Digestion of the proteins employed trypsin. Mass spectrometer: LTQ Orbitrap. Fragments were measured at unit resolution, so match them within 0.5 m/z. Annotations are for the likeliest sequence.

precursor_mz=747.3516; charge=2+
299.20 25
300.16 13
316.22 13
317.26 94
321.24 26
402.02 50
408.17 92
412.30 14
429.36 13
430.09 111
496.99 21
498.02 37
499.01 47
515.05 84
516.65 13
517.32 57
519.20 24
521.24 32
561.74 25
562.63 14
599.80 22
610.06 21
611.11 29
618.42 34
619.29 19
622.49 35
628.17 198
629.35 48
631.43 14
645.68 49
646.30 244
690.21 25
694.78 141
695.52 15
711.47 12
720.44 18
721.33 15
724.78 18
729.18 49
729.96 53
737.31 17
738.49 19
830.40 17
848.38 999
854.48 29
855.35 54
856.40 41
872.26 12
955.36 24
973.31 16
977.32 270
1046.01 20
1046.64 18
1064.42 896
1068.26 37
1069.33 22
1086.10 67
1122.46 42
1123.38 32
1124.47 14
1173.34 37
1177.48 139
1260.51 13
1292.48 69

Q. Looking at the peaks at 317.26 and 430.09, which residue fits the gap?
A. The gap equals 112.83 and corresponds to leucine or isoleucine (L/I), which has a residue mass of 113.08.

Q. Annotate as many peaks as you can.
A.
b3-H2O: 299.20
b3: 317.26
y3: 321.24
a4: 402.02
y4: 408.17
b4: 430.09
b5-H2O: 499.01
b5: 517.32
y5: 521.24
b6-H2O: 628.17
b6: 646.30
y13²⁺: 690.21
y8: 848.38
b8-NH3: 855.35
b9-H2O: 955.36
y9: 977.32
y10: 1064.42
b10-H2O: 1068.26
b11: 1173.34
y11: 1177.48
b12: 1260.51
y12: 1292.48

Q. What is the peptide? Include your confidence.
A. NSDISEPETLSSSK, probability 99%

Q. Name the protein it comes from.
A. Uncharacterized protein (OsJ_16515, A3AYB7), residues 71 to 84 (shared; other genes: 1).

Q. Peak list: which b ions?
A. b3, b4, b5, b6, b11 and b12.